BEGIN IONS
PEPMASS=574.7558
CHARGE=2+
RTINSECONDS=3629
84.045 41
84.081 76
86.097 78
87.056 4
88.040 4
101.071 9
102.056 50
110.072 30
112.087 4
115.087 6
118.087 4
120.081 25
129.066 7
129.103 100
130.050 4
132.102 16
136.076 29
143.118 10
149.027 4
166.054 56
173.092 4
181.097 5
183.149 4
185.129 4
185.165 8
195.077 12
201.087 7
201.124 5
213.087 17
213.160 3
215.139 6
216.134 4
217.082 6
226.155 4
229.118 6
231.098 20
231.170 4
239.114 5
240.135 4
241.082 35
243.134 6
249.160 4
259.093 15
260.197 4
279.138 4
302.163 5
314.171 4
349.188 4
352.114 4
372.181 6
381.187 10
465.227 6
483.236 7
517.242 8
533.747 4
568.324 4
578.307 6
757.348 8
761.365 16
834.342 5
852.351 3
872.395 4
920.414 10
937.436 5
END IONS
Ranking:
1) EEEPFHTIM[Oxidation] [highly likely, 95%]
Precursor mass error: +10.0 ppm | Explained intensity: 48% | Cleavages seen: 5 of 8 | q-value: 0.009 | Protein match: Condensin complex subunit 1 (NCAPD2, Q15021) | Stretches of unproven order: P4-F5, H6-T7
Peaks accounted for: 84.05: imm. E-H2O, 86.10: imm. L/I, 102.06: a1, 110.07: imm. H, 120.08: imm. F, 166.05: y1, 215.14: y2-CH4SO, 231.10: a2, 239.11: int. HT, 241.08: b2-H2O, 259.09: b2, 279.14: y2, 349.19: y6-CH4SO 2+, 372.18: y6-H2O 2+, 381.19: y6 2+, 483.24: int. PFHT, 517.24: y4, 761.37: y6, 852.35: b7-H2O, 872.40: y7-H2O

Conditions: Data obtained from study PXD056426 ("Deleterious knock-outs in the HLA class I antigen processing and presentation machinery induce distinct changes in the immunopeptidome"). The origin of the sample is Homo sapiens. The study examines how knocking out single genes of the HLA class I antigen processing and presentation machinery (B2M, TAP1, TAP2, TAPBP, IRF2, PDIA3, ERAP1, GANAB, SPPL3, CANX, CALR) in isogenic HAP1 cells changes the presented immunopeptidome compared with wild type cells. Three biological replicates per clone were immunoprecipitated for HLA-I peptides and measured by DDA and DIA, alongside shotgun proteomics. Experimental condition: strain: HAP1; material: cultured cells; extract: HLA class I immunopeptides (W6/32 immunoprecipitation). Sample preparation did not include digestion with a protease. Spectra were acquired by HCD fragmentation; the instrument was Q Exactive HF.